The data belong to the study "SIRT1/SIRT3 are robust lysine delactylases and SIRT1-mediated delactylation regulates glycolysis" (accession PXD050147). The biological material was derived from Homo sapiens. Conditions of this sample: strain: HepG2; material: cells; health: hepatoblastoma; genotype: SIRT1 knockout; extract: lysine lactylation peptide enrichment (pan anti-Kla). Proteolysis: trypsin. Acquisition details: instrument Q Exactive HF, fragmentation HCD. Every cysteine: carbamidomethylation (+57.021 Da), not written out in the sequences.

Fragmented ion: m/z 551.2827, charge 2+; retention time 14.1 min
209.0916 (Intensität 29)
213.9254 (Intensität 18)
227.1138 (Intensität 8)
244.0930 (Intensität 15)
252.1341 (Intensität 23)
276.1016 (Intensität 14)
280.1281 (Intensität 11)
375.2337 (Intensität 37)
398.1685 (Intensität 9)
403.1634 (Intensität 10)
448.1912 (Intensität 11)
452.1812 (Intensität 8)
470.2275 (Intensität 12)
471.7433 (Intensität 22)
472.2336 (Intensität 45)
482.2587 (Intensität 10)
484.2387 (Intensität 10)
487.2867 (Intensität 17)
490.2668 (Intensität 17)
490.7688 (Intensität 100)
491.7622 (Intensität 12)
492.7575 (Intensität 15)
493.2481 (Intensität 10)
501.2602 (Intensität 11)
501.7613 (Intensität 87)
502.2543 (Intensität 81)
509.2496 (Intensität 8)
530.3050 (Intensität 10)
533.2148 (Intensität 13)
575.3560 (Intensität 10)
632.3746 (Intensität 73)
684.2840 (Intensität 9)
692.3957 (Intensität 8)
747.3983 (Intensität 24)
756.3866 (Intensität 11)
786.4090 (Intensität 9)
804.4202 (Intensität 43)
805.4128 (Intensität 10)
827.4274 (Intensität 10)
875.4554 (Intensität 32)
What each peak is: y3 +SIR (375.2337); y4 +K(+72.02) (575.3560); y5 +G (632.3746); y6 +D (747.3983); y7 +G (804.4202); y8 +A (875.4554); y7-H2O (786.4090); b2-H2O (209.0916); b3-H2O (280.1281); b5-H2O (452.1812); internal AGD (244.0930); internal PAGDG (398.1685)
Likeliest peptide: EPAGDGK(+72.02)SIR (prob. 75%)
Measured neutral mass: 1100.551 Da